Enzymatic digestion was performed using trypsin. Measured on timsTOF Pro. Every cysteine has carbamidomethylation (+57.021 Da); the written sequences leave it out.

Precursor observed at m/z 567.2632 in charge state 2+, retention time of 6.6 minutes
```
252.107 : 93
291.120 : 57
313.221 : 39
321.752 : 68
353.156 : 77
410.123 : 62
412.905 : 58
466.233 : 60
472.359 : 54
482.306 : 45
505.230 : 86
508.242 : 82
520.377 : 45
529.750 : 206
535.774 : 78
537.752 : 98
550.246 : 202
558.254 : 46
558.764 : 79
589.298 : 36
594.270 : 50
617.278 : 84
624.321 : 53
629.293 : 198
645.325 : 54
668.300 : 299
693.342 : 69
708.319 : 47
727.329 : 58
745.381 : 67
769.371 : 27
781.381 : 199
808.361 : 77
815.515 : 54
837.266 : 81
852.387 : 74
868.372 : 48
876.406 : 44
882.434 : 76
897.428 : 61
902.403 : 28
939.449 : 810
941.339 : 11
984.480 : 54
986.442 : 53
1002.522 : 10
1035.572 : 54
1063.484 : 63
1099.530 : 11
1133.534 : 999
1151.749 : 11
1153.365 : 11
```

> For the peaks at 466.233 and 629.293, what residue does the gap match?
Observed 163.060, residue mass 163.063, matched to tyrosine (Y).

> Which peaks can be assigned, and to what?
252.107 is b3, 353.156 is b4, 466.233 is b5, 505.230 is y5, 529.750 is y10-H2O++, 558.254 is precursor-H2O++, 558.764 is precursor-NH3++, 629.293 is b6, 668.300 is y6, 769.371 is b8-H2O, 781.381 is y7, 882.434 is y8, 902.403 is b9, 939.449 is y9, 1133.534 is precursor

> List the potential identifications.
GHGTLYASDGR (0.99)

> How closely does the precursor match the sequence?
A theoretical m/z of 567.2703 puts the error at -12.6 ppm.

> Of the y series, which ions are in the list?
y5, y6, y7, y8 and y9.

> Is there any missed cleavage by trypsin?
None present.

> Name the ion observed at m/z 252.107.
You are looking at b3 at m/z 252.107, which corresponds to the first 3 residues (GHG), charge 1+.